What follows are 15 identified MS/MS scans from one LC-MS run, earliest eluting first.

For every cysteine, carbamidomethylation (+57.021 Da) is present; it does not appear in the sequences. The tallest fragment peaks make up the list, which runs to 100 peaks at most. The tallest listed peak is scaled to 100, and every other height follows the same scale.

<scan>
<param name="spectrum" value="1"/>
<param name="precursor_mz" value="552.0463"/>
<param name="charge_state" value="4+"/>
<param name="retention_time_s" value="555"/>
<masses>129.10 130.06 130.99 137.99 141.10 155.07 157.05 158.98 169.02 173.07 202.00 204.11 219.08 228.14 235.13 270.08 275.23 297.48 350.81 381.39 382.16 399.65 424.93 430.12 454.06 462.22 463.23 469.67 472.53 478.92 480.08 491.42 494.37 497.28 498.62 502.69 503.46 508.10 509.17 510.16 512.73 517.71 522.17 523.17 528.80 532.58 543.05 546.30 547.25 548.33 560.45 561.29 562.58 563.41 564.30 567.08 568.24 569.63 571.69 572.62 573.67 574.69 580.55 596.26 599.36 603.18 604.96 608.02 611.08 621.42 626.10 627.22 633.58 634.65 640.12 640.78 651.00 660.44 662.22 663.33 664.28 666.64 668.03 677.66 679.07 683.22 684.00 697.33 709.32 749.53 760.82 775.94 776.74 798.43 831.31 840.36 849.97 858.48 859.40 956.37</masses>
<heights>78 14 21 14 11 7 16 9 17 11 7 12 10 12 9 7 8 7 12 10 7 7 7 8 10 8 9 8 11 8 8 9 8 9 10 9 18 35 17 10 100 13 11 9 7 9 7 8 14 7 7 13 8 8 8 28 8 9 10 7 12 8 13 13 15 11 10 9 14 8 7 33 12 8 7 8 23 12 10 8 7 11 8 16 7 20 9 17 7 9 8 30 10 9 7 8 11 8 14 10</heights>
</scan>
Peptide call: SAPATVKPPANQSSATTSPHKK (99%)
Fragment matches:
129.10  y1-H2O
130.99  a2
158.98  b2
228.14  a3
275.23  y2
399.65  y7²⁺
478.92  y9²⁺
517.71  b11²⁺ or y15³⁺
596.26  y5
627.22  y18³⁺
697.33  y6
775.94  y15²⁺
798.43  y7
956.37  y9

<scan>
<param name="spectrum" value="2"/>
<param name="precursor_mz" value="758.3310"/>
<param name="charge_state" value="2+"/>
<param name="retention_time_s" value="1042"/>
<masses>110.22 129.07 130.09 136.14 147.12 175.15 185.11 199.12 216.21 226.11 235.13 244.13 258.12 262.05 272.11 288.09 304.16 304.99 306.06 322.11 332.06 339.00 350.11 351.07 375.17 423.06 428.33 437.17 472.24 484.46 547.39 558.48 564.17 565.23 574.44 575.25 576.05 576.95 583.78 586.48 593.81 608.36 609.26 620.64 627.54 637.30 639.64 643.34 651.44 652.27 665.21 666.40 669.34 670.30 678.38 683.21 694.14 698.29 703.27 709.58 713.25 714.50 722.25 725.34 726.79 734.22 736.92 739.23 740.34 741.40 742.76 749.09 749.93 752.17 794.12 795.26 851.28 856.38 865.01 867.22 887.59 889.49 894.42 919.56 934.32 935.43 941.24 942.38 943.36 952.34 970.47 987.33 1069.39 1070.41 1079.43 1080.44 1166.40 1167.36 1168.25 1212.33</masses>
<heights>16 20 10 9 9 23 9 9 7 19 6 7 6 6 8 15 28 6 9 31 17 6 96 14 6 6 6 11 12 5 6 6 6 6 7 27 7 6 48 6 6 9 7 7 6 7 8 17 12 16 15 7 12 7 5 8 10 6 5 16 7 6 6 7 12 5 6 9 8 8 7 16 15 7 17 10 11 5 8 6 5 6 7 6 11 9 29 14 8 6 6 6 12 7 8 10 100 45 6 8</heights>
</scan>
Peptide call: [Gln->pyro-Glu]-QTHPQFETMEER (99%)
Fragment matches:
110.22  imm H
175.15  y1
185.11  a2
304.16  y2
322.11  a3
332.06  b3-H2O
350.11  b3
351.07  b3 M+1
564.17  y4
575.25  b5
576.05  b5 M+1
583.78  y9²⁺
652.27  y10²⁺
665.21  y5
666.40  y5 M+1
722.25  b6
749.09  precursor-H2O²⁺
794.12  y6
795.26  y6 M+1
851.28  b7
934.32  b8-H2O
941.24  y7
942.38  y7 M+1
952.34  b8
1069.39  y8
1070.41  y8 M+1
1166.40  y9
1167.36  y9 M+1
1212.33  b10

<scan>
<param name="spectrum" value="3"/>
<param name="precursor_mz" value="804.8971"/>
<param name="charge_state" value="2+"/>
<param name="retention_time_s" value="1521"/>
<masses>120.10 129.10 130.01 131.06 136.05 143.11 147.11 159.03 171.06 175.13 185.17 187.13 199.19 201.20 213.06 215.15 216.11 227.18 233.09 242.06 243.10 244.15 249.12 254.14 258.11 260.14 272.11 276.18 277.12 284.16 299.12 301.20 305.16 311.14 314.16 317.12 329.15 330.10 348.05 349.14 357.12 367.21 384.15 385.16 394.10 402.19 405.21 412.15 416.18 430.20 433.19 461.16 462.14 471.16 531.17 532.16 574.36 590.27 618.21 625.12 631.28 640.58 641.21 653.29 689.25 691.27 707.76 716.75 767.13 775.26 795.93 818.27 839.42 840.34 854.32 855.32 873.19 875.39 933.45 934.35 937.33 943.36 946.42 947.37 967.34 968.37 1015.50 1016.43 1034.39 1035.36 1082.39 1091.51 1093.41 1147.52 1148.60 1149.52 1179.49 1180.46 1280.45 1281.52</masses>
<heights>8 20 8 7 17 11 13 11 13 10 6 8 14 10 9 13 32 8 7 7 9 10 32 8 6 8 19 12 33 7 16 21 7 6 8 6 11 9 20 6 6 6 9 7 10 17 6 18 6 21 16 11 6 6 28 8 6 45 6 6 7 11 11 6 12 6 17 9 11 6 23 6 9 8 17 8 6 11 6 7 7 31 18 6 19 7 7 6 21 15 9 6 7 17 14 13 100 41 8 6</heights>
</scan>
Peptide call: SAGLTPDLSNFTETR (99%)
Fragment matches:
120.10  imm F
159.03  b2
175.13  y1
216.11  b3
258.11  y2-H2O
276.18  y2
301.20  a4
311.14  b4-H2O
329.15  b4
402.19  a5
405.21  y3
412.15  b5-H2O
430.20  b5
590.27  y10²⁺
653.29  y5
795.93  precursor-H2O²⁺
854.32  y7
855.32  y7 M+1
967.34  y8
968.37  y8 M+1
1082.39  y9
1179.49  y10
1180.46  y10 M+1
1280.45  y11
1281.52  y11 M+1

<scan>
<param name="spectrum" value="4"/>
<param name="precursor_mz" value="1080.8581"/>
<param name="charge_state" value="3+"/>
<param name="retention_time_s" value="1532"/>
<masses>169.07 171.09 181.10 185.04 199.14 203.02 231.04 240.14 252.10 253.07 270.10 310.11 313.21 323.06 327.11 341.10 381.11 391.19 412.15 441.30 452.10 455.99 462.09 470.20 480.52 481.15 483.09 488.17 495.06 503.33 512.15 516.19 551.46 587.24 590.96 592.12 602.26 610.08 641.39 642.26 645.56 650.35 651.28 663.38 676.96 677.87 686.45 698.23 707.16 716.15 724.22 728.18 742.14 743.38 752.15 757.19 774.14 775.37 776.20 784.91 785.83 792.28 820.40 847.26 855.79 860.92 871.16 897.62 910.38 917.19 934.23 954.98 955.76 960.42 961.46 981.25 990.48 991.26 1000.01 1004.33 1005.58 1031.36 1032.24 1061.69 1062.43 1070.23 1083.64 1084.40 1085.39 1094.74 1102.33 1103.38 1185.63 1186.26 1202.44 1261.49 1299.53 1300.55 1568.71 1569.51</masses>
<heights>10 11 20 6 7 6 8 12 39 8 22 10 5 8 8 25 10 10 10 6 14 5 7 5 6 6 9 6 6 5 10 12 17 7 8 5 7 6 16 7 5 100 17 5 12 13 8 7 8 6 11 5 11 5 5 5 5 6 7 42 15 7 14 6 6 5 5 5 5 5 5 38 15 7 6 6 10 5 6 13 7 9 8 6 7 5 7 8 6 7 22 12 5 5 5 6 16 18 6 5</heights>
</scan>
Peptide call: ETPAASNAETFAAAPTAAPTAPPTTNHFNPFK (98%)
Fragment matches:
203.02  a2
231.04  b2
310.11  b3-H2O
381.11  b4-H2O
391.19  y3
452.10  b5-H2O or y7²⁺
470.20  b5
488.17  y4-NH3
650.35  y11²⁺
724.22  b8-H2O
742.14  b8
784.91  y14²⁺
820.40  y15²⁺
855.79  y16²⁺
871.16  b9
954.98  y18²⁺
990.48  y19²⁺
1004.33  y8
1061.69  y21²⁺
1102.33  b11-NH3
1103.38  b11-NH3 M+1
1202.44  y10
1261.49  b13
1299.53  y11
1568.71  y14
1569.51  y14 M+1

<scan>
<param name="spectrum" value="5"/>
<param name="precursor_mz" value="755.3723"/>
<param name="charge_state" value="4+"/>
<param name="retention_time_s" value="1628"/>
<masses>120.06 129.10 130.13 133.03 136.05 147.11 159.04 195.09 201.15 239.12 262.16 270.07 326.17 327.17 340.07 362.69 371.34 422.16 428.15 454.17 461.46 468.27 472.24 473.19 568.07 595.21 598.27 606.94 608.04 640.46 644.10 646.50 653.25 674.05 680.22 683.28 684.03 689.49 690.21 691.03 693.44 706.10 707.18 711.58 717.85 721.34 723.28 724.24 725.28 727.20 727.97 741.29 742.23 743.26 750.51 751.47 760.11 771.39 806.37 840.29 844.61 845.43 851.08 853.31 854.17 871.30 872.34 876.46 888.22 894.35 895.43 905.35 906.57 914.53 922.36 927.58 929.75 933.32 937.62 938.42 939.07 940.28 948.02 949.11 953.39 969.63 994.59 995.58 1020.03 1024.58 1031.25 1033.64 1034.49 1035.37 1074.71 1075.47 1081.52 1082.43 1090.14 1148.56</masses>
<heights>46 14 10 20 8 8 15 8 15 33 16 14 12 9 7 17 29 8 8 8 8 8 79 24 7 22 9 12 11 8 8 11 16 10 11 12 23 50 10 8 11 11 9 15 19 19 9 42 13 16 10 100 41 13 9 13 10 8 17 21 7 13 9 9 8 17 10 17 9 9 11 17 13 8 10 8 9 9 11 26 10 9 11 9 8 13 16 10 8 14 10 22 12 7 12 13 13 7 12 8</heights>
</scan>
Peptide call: THTQGQAFCLSVFHHWQIVPGDPLDK (99%)
Fragment matches:
120.06  imm F
147.11  y1
159.04  imm W
239.12  b2
262.16  y2
340.07  b3
362.69  b7²⁺
454.17  y4-H2O
468.27  b4
472.24  y4
473.19  y4 M+1
653.25  b6
689.49  b17³⁺
723.28  y7-H2O
724.24  b7
725.28  b7 M+1
741.29  y7
742.23  y7 M+1
771.39  y13²⁺
840.29  y8
853.31  b8-H2O
871.30  b8
872.34  b8 M+1
876.46  b15²⁺
938.42  y16²⁺
953.39  y9
969.63  b16²⁺
994.59  y17²⁺
1033.64  b17²⁺
1074.71  y18²⁺
1081.52  y10
1082.43  y10 M+1
1090.14  b18²⁺
1148.56  y19²⁺

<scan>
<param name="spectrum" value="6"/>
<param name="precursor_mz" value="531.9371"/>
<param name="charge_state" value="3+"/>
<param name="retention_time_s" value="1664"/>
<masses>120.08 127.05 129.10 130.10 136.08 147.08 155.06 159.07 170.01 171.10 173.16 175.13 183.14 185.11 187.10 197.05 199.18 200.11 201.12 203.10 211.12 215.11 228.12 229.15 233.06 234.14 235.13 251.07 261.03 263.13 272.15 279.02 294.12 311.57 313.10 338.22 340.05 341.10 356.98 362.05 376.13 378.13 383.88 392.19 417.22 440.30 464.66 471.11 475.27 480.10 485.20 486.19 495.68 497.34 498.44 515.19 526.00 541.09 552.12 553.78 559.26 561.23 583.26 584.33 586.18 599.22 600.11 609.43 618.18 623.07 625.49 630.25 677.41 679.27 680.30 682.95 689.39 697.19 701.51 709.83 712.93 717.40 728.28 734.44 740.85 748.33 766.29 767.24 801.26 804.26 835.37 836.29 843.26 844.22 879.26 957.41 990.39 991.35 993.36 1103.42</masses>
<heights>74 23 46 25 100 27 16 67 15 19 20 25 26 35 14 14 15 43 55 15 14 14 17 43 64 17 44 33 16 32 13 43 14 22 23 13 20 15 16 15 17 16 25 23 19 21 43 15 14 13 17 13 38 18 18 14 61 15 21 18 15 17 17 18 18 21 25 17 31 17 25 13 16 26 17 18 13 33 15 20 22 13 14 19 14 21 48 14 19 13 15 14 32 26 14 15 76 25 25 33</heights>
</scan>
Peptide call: LDYVIFDEAHMLK (99%)
Fragment matches:
120.08  imm F
129.10  y1-H2O
136.08  imm Y
147.08  y1
201.12  a2
229.15  b2
376.13  b6²⁺
392.19  b3
495.68  y8²⁺
526.00  precursor-H2O³⁺
552.12  y9²⁺
599.22  y5
728.28  y6
740.85  y12²⁺
843.26  y7
990.39  y8
991.35  y8 M+1
1103.42  y9

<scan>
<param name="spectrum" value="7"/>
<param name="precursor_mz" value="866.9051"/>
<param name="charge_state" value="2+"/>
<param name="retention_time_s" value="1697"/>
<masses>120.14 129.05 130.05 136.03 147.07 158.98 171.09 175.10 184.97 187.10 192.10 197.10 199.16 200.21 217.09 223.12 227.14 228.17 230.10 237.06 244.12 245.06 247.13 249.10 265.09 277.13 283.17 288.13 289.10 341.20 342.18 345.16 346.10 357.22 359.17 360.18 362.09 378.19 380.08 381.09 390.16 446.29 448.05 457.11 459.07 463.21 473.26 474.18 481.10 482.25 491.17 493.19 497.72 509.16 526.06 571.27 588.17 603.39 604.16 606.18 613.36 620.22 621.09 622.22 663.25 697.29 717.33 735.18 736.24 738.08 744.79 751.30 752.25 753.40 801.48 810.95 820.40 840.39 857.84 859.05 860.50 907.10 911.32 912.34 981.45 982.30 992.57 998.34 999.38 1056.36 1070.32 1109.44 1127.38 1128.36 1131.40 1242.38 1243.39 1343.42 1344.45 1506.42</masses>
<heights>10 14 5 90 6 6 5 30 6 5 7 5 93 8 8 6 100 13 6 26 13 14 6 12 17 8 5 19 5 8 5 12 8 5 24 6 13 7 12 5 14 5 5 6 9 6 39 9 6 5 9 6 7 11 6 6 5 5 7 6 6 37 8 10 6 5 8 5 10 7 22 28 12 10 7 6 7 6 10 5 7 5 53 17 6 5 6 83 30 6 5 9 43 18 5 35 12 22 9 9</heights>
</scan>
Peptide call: LLYTDESCMFNAIR (99%)
Fragment matches:
120.14  imm F
136.03  imm Y
175.10  y1
199.16  a2
227.14  b2
288.13  y2
341.20  y3-H2O
359.17  y3
360.18  y3 M+1
362.09  a3
390.16  b3
463.21  a4
473.26  y4
474.18  y4 M+1
491.17  b4
588.17  b5-H2O
606.18  b5
620.22  y5
621.09  y5 M+1
622.22  y10²⁺
717.33  b6-H2O
735.18  b6
744.79  y12-H2O²⁺
751.30  y6
752.25  y6 M+1
857.84  precursor-H2O²⁺
911.32  y7
912.34  y7 M+1
982.30  b8
998.34  y8
999.38  y8 M+1
1109.44  y9-H2O
1127.38  y9
1128.36  y9 M+1
1242.38  y10
1243.39  y10 M+1
1343.42  y11
1344.45  y11 M+1
1506.42  y12

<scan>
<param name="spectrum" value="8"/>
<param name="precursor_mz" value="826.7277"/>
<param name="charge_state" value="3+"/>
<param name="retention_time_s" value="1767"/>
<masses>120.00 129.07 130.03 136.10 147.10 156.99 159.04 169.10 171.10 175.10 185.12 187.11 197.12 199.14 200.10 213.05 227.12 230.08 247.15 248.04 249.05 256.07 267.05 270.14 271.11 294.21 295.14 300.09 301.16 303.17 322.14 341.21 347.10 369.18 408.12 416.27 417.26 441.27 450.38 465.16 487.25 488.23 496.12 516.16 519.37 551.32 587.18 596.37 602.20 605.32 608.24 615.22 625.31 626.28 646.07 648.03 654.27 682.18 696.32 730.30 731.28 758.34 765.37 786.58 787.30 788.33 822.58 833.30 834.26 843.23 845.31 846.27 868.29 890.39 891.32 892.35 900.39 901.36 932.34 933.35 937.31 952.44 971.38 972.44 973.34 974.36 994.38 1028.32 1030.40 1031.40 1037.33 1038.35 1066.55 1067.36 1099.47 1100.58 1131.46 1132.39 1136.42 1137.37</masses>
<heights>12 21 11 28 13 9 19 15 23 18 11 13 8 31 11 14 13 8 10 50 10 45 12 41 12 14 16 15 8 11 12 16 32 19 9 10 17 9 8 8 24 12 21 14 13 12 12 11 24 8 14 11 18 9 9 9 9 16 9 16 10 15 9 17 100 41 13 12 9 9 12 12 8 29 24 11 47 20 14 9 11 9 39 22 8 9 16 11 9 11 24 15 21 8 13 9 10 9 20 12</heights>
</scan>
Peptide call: SCVPDSPVWYSTQALGQDALQR (99%)
Fragment matches:
136.10  imm Y
156.99  y1-H2O
159.04  imm W
175.10  y1
248.04  b2
303.17  y2
347.10  b3
416.27  y3
487.25  y4
602.20  y5
646.07  b6
730.30  y6
787.30  y7
788.33  y7 M+1
868.29  y15²⁺
900.39  y8
901.36  y8 M+1
971.38  y9
972.44  y9 M+1
1028.32  b9
1066.55  y19²⁺
1099.47  y10
1100.58  y10 M+1

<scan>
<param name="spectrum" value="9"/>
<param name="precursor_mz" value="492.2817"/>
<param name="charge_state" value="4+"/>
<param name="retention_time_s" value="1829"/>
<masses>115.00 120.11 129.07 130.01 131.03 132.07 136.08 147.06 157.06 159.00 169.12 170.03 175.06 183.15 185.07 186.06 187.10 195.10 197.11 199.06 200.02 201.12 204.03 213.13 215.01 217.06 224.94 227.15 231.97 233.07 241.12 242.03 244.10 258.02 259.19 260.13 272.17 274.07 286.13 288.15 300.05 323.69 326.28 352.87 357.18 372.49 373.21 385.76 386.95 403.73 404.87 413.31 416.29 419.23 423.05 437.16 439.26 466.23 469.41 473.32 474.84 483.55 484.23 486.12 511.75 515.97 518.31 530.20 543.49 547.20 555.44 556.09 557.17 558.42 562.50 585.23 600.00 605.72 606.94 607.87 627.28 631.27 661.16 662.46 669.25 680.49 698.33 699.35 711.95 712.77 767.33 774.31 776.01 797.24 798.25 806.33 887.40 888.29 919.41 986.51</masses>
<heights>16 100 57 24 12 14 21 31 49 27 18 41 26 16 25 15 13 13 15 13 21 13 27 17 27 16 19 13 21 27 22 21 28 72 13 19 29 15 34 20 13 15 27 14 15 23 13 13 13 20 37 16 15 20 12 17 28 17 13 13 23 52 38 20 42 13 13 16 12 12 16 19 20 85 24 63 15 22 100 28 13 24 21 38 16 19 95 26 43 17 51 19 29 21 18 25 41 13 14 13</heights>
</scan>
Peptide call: ACAIQVLSHVLLNFKPR (99%)
Fragment matches:
120.11  imm F
157.06  y1-H2O
175.06  y1
204.03  a2
231.97  b2
272.17  y2
416.29  b4
547.20  y4
562.50  y9²⁺
662.46  y11²⁺
711.95  y12²⁺
774.31  y6
776.01  y13²⁺
887.40  y7
888.29  y7 M+1
986.51  y8

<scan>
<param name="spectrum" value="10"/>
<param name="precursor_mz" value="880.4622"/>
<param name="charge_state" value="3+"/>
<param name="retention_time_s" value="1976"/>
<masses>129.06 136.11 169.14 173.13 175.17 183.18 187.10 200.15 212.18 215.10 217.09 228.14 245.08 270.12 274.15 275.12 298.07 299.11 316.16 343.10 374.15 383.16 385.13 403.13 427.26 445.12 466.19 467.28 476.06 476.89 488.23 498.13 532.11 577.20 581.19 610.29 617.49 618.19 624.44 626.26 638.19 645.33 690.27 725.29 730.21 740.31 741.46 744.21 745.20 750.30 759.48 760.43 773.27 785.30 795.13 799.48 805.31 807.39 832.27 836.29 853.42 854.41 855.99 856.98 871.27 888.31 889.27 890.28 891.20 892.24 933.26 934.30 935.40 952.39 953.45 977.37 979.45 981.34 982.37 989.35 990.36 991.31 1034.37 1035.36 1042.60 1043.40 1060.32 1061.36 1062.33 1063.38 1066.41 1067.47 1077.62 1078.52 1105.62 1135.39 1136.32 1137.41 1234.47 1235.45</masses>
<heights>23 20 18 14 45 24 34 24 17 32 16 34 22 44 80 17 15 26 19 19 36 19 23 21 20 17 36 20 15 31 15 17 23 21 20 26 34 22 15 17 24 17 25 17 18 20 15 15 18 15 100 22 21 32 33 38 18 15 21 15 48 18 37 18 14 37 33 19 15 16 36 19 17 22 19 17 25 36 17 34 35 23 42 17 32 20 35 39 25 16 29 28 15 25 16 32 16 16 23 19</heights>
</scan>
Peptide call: VQAVLDNLVVAPGDLTTCQLEEVR (99%)
Fragment matches:
175.17  y1
200.15  a2
228.14  b2
274.15  y2
299.11  b3
385.13  y3-H2O
403.13  y3
532.11  y4
610.29  b12²⁺
626.26  b6
645.33  y5
740.31  b7
759.48  y13²⁺
773.27  y6
795.13  y14²⁺
853.42  b8
854.41  b8 M+1
933.26  y7
934.30  y7 M+1
952.39  b9
1034.37  y8
1035.36  y8 M+1
1105.62  b11-NH3
1135.39  y9
1136.32  y9 M+1

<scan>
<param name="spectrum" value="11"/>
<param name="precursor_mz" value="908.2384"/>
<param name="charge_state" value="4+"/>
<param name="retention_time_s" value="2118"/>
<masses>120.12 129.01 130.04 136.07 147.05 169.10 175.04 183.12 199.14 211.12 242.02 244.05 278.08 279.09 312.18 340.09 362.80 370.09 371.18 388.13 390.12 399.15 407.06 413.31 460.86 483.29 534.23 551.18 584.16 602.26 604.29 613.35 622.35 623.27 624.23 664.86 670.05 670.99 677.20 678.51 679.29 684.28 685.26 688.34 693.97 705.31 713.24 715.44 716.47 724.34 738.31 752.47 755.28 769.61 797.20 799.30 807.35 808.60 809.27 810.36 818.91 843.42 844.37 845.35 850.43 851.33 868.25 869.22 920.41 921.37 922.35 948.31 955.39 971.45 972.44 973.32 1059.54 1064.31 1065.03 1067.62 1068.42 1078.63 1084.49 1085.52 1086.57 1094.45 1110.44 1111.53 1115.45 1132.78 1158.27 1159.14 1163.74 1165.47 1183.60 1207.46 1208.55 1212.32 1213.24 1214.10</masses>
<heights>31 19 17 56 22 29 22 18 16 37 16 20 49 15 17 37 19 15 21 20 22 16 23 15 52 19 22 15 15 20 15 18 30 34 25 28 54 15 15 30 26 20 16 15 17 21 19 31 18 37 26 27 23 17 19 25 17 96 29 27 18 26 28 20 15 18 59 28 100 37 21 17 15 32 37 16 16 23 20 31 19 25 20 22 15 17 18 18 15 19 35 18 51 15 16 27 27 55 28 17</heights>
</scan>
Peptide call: IPGMPGMIAPLEPPTPILSHPESSLFPVTPLTHR (99%)
Fragment matches:
120.12  imm F
175.04  y1
183.12  a2
211.12  b2
312.18  y2
362.80  y6²⁺
399.15  b4
413.31  y3
460.86  y8²⁺
623.27  y5
684.28  b7
724.34  y6
797.20  b8
808.60  y22³⁺
868.25  b9
869.22  b9 M+1
920.41  y8
921.37  y8 M+1
1065.03  y19²⁺ or b21-H2O²⁺
1067.62  y9
1068.42  y9 M+1
1078.63  b11
1163.74  y21²⁺
1207.46  b12
1212.32  y22²⁺

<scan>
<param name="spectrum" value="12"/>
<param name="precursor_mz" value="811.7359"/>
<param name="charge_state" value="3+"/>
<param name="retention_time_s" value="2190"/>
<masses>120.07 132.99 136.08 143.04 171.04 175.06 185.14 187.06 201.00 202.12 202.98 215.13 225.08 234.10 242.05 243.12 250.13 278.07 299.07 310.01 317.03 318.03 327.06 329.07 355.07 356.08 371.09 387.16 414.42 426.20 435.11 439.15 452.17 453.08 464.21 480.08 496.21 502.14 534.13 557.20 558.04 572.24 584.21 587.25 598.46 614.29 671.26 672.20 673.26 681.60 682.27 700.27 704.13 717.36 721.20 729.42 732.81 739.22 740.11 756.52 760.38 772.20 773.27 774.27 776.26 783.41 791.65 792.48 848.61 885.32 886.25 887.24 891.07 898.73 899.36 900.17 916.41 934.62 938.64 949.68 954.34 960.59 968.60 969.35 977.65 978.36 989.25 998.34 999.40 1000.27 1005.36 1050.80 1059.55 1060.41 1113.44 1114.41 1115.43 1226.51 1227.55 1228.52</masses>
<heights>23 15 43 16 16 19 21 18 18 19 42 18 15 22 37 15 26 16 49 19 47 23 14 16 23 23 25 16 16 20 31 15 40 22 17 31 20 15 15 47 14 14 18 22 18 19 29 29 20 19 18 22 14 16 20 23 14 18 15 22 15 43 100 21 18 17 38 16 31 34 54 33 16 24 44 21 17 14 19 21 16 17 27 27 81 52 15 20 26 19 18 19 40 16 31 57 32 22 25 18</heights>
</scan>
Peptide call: DSNYGTTIANGLLDILTNGEHSK (99%)
Fragment matches:
136.08  imm Y
175.06  a2
202.98  b2
234.10  y2
317.03  b3
371.09  y3
480.08  b4
557.20  y5
558.04  y5 M+1
614.29  y11²⁺
671.26  y6
721.20  b7-H2O
739.22  b7
772.20  y7
773.27  y22³⁺
791.65  y15²⁺
885.32  y8
977.65  y19²⁺
998.34  y9
1113.44  y10
1226.51  y11

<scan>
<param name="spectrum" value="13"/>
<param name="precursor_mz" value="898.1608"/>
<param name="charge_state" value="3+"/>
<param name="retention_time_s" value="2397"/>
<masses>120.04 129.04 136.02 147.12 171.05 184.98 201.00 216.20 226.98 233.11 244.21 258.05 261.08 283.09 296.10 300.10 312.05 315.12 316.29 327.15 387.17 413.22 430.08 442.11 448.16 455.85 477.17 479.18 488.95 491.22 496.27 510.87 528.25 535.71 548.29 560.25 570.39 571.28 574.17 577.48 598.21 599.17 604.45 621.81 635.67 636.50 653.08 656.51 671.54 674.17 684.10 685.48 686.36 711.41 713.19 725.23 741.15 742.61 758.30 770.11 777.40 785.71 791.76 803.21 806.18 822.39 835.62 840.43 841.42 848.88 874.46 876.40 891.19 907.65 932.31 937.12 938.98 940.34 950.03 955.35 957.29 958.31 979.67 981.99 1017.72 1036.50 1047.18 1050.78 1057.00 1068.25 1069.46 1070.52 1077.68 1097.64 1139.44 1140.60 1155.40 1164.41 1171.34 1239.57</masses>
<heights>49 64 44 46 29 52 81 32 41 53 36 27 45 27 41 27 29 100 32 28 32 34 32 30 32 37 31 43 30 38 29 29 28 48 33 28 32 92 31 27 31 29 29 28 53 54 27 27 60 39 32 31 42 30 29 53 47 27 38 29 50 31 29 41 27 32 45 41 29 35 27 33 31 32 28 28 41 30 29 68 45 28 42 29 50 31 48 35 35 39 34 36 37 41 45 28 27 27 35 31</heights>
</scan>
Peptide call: KIQDCAVAALAEALVALDVSVIHSAK (99%)
Fragment matches:
442.11  y4
479.18  b9²⁺
571.28  b11²⁺
635.67  b12²⁺
741.15  y7
777.40  b15²⁺
840.43  y8
940.34  b9-NH3
955.35  y9
957.29  b9
958.31  b9 M+1
1139.44  y11
1140.60  y11 M+1

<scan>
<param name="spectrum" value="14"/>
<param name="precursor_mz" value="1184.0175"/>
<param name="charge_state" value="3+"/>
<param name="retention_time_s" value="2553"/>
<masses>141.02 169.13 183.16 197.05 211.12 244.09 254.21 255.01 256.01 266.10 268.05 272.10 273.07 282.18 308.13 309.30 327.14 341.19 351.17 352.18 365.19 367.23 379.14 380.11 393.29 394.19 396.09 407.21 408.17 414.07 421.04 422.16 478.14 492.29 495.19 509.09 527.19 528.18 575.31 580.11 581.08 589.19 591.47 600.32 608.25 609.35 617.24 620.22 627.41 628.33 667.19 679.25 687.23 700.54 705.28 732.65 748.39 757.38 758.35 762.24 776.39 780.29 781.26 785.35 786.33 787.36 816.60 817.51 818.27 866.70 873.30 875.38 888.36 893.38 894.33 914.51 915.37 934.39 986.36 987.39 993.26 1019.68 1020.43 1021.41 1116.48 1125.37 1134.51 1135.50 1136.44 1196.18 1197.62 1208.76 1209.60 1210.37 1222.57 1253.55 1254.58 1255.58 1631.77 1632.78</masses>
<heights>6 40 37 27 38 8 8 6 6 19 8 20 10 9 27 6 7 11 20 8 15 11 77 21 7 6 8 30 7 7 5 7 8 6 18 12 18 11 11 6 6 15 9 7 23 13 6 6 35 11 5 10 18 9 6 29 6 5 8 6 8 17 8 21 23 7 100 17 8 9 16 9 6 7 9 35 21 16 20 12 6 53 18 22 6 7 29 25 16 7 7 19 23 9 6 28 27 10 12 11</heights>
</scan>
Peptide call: ISPASAPGVIQIPAPIPLPVPAPIPAVLSVSEAQPR (90%)
Fragment matches:
272.10  y2
341.19  b8²⁺ or a4
351.17  b4-H2O
509.09  b6-H2O
527.19  b6
600.32  y5
627.41  y12²⁺
687.23  y6
762.24  b9-H2O
780.29  b9
781.26  b9 M+1
786.33  y7
787.36  y7 M+1
816.60  y16²⁺
873.30  y8
875.38  b10-H2O
893.38  b10
914.51  y18²⁺
986.36  y9
987.39  y9 M+1
1019.68  y20²⁺
1021.41  b11
1116.48  b12-H2O
1134.51  b12
1135.50  b12 M+1
1197.62  b25²⁺
1208.76  y24²⁺
1253.55  y12
1254.58  y12 M+1
1631.77  y16
1632.78  y16 M+1

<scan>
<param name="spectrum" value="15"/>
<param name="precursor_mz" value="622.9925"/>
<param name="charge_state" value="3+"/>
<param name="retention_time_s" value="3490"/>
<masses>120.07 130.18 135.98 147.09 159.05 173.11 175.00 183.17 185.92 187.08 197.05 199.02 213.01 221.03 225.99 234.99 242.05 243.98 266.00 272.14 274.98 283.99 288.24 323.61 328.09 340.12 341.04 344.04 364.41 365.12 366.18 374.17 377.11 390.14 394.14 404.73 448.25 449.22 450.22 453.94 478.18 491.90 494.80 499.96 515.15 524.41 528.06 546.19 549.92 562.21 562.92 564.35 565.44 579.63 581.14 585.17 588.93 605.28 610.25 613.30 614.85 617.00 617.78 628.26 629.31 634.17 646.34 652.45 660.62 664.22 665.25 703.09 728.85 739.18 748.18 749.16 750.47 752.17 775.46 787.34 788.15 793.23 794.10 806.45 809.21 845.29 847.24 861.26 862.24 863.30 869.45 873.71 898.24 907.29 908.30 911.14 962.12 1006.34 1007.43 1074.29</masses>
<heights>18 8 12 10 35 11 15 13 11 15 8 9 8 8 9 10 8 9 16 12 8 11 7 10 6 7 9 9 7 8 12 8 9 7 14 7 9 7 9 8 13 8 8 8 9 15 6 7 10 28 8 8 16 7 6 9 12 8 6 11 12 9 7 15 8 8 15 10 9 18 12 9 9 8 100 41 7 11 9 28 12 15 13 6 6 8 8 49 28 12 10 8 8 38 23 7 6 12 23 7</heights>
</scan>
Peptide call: HQVLSVENVIWNCLR (99%)
Fragment matches:
159.05  imm W
175.00  y1
183.17  b3²⁺
266.00  b2
365.12  b3
448.25  y3
478.18  b4
562.21  y4
617.00  precursor-H2O³⁺
664.22  b6
748.18  y5
749.16  y5 M+1
793.23  b7
861.26  y6
862.24  y6 M+1
907.29  b8
908.30  b8 M+1
1006.34  b9
1074.29  y8

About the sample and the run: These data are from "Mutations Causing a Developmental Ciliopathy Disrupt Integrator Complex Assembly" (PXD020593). The study covers Drosophila melanogaster and Homo sapiens. The protein sample was treated with trypsin for digestion. The measurements were made on Orbitrap Fusion. Fragment m/z values are accurate only to about 0.5.